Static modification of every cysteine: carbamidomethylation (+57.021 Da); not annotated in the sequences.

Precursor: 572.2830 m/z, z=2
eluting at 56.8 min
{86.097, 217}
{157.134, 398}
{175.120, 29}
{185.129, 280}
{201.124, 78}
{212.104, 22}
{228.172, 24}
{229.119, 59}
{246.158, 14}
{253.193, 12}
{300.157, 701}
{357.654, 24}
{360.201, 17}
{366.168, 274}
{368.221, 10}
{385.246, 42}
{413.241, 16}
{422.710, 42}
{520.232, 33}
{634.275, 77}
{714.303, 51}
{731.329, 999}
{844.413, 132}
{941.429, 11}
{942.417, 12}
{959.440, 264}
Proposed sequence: ALDLPNCNAR
Probability: 0.99
Other possibilities: nothing close
Mods: only the fixed ones | Calculated monoisotopic mass: 1142.5502 Da | Precursor neutral mass: 1142.551 Da
Peak labels:
m/z 86.097: imm(L/I)
m/z 157.134: a2
m/z 175.120: y1
m/z 185.129: b2
m/z 201.124: internal LD-28
m/z 212.104: internal PN
m/z 229.119: internal LD
m/z 246.158: y2
m/z 300.157: b3
m/z 357.654: y6-17^2
m/z 360.201: y3
m/z 366.168: y6^2
m/z 385.246: a4
m/z 413.241: b4
m/z 422.710: y7^2
m/z 520.232: y4
m/z 634.275: y5
m/z 714.303: y6-17
m/z 731.329: y6
m/z 844.413: y7
m/z 941.429: y8-18
m/z 942.417: y8-17
m/z 959.440: y8

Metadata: The peptides result from digestion with trypsin. Instrument: Q Exactive.